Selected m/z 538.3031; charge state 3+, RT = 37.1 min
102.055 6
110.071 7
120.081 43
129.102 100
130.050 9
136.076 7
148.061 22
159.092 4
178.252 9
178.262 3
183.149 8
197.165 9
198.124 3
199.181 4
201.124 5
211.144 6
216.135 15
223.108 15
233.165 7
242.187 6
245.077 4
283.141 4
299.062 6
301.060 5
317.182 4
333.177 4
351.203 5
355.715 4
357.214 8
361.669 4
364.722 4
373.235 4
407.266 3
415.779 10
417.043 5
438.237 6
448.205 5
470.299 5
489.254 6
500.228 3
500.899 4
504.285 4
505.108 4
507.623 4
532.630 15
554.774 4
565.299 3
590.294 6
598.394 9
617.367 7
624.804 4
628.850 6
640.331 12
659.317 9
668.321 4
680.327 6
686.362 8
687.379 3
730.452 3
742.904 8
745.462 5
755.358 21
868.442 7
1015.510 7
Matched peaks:
223.108,y2 +FG
351.203,y3 +K
438.237,y4 +S
640.331,y6 +TT
755.358,y7 +D
868.442,y8 +I
1015.510,y9 +F
628.850,y11++ +LK
686.362,y12++ +D
742.904,y13++ +I
242.187,b2 +KI
357.214,b3 +D
470.299,b4 +L
598.394,b5 +K
745.462,b6 +F
373.235,b6++
364.722,b6-NH3++
532.630,p-NH3+++
317.182,internal TSK
504.285,internal DLKF
120.081,immonium F
Candidate: KIDLKFIDTTSKFG
Confidence: 0.99
Formula: C75H121N17O22 | Calculated monoisotopic mass: 1611.8872 Da | Error: +0.2 ppm | Bond coverage: 11 of 13 | Species: Homo sapiens | Precursor neutral mass: 1611.887 Da | Peptide ends: one end was not made by the enzyme

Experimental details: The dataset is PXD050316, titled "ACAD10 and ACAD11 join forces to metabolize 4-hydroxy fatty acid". Sample: Homo sapiens. Enzyme: Glu-C. Mass spectrometer Orbitrap Fusion Lumos, fragmentation HCD.